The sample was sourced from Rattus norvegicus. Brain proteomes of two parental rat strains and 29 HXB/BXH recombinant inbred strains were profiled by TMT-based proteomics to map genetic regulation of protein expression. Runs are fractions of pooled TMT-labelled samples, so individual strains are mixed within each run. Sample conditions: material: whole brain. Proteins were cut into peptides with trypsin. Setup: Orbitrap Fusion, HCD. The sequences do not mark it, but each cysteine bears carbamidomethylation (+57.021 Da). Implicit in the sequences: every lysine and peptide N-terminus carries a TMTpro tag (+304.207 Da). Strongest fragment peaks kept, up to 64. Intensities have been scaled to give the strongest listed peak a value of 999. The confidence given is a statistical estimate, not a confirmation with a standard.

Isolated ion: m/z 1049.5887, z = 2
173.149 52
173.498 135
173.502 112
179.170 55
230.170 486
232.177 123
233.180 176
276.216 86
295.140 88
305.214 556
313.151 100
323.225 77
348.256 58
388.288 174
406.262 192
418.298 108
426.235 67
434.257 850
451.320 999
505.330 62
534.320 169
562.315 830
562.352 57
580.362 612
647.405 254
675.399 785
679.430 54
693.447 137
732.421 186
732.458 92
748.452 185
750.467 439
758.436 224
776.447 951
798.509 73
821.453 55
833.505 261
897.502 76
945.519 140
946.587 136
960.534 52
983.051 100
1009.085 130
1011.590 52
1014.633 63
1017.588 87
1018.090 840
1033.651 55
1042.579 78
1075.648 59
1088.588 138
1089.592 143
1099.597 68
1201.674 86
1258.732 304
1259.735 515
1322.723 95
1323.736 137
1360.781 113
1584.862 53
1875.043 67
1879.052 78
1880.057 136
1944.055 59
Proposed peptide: EQLTPSQLM[Oxidation]GLEK - 99%
Elemental formula: C79[13C]14H158N18[15N]4O29S
Calculated monoisotopic mass: 2097.1637 Da
Precursor mass error: -0.4 ppm
Explained intensity: 66%
Cleavages seen: 11 of 12
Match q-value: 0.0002
Taxon: Rattus norvegicus
Order not shown by the fragments: P5-S6
Fragment assignments: 451.32 y1 +K, 580.36 y2 +E, 693.45 y3 +L, 750.47 y4 +G, 897.50 y5 +M[Oxidation], 1322.72 y9, 434.26 b1 +E, 562.32 b2 +Q, 675.40 b3 +L, 776.45 b4 +T, 960.53 b6 +PS, 1088.59 b7 +Q, 1201.67 b8 +L, 562.35 y2-H2O, 732.46 y4-H2O, 833.51 y5-CH4SO, 946.59 y6-CH4SO, 1258.73 y9-CH4SO, 758.44 b4-H2O, 406.26 a1, 534.32 a2, 647.41 a3, 748.45 a4, 1017.59 p-CH4SO++, 295.14 internal-PSQ-H2O, 313.15 internal-PSQ, 426.24 internal-PSQL, 305.21 tag ion, 1089.59 b7 13C, 1323.74 y9 13C